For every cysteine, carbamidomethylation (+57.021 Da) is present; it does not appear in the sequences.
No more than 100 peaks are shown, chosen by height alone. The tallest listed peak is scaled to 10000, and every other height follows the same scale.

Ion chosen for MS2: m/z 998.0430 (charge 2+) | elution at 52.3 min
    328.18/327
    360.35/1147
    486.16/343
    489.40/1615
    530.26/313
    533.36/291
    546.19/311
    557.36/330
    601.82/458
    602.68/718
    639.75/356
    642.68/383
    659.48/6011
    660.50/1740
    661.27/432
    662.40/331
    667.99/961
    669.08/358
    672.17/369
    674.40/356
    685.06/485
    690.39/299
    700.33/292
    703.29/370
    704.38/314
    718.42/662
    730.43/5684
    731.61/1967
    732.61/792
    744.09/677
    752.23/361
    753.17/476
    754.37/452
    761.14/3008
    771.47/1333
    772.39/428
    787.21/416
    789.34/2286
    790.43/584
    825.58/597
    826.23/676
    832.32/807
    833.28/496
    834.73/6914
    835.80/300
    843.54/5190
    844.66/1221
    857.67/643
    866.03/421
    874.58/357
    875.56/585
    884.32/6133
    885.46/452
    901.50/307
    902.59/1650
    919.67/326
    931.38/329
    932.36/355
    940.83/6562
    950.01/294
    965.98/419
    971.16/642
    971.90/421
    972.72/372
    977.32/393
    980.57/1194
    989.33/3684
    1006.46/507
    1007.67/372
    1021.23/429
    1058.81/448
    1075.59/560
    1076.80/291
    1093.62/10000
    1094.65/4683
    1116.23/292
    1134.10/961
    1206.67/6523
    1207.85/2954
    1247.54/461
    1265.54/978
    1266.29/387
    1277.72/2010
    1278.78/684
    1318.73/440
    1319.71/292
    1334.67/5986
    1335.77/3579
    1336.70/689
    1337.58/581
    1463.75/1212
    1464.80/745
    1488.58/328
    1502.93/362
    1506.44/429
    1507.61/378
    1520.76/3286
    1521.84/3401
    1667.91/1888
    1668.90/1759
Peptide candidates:
1. DIVFGEGALSYLAGLEGKR 90%
PTMs: none; Formula: C90H143N23O28; Monoisotopic mass: 1994.0473 Da; Intensity explained: 81%; Bonds covered: 14 of 18; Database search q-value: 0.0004; Observed mass: 1994.071 Da; Order taken from the database: S10-Y11, G14-L15, G17-R19
Marked peaks: 328.18 b_3, 360.35 y_3, 489.40 y_4, 659.48 y_6, 660.50 y_6 iso1, 667.99 y_13²⁺, 690.39 a_7, 700.33 b_7-H2O, 718.42 b_7, 730.43 y_7, 731.61 y_7 iso1, 761.14 y_15²⁺, 771.47 b_8-H2O, 789.34 b_8, 790.43 b_8 iso1, 834.73 y_16²⁺, 843.54 y_8, 844.66 y_8 iso1, 884.32 y_17²⁺, 902.59 b_9, 940.83 y_18²⁺, 989.33 prec-H2O²⁺, 1075.59 y_10-H2O, 1093.62 y_10, 1094.65 y_10 iso1, 1206.67 y_11, 1207.85 y_11 iso1, 1265.54 b_12, 1277.72 y_12, 1278.78 y_12 iso1, 1318.73 b_13-H2O, 1319.71 b_13-H2O iso1, 1334.67 y_13, 1335.77 y_13 iso1, 1336.70 b_13, 1337.58 b_13 iso1, 1463.75 y_14, 1464.80 y_14 iso1, 1520.76 y_15, 1521.84 y_15 iso1, 1667.91 y_16, 1668.90 y_16 iso1

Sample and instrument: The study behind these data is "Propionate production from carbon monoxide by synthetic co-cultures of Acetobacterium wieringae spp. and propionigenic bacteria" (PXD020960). The study's record names Acetobacterium wieringae and Anaerotignum neopropionicum DSM 3847. Recorded for this sample: strain: Acetobacterium wieringae strain JM + Anaerotignum neopropionicum DSM 3847; material: cell pellet; treatment: carbon monoxide with 20 mM acetate; medium: basal medium with 1 mM formate, 0.1 g/L yeast extract, 20 mM acetate, CO/N2/CO2 (50:30:20) headspace; time: day 15; extract: SDS lysate, in-gel trypsin digest; fraction: gel slice 1. The protein sample was treated with trypsin for digestion. How were the spectra acquired? On LTQ Orbitrap, using CID. Low-resolution MS/MS; allow 0.5 m/z on fragment masses.